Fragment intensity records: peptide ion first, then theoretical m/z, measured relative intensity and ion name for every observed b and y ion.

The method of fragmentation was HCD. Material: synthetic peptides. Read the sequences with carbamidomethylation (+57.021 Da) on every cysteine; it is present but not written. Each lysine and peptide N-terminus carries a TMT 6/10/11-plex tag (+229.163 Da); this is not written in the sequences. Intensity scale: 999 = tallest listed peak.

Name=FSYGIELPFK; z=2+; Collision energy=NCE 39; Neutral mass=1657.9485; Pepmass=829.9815
m/e, I(rel), ion
1283.687, 30, b9
1282.724, 40, y9
1195.692, 30, y8
1039.566, 220, b7
1032.629, 70, y7
975.608, 20, y6
926.482, 470, b6
862.524, 110, y5
797.440, 180, b5
733.481, 230, y4
684.355, 310, b4
627.334, 140, b3
620.397, 999, y3
523.344, 70, y2
464.271, 310, b2
377.239, 330, b1
376.276, 380, y1

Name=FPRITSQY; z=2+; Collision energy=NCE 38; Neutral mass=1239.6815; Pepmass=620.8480
m/e, I(rel), ion
1059.615, 60, b7
931.556, 60, b6
864.457, 859, y7
844.524, 40, b5
767.405, 30, y6
630.393, 50, b3
530.311, 709, b7++
498.219, 40, y4
474.291, 30, b2
466.282, 250, b6++
422.766, 150, b5++
397.172, 60, y3
377.239, 999, b1
372.242, 50, b4++
310.140, 130, y2
182.081, 280, y1

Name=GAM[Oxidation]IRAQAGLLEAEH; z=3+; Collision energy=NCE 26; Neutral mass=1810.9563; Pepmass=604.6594
m/e, I(rel), ion
828.951, 714, b14++
764.429, 214, b13++
728.911, 250, b12++
664.390, 143, b11++
607.847, 143, b10++
356.156, 107, y3
285.119, 107, y2
156.077, 999, y1

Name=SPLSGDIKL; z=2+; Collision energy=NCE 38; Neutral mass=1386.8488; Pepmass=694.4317
m/e, I(rel), ion
1071.661, 290, y8
974.608, 50, y7
899.504, 60, b7
861.524, 170, y6
786.419, 310, b6
774.492, 100, y5
717.471, 40, y4
671.393, 30, b5
628.884, 150, b8++
614.371, 80, b4
602.444, 450, y3
536.334, 50, y8++
527.339, 120, b3
489.360, 270, y2
414.255, 10, b2
317.202, 999, b1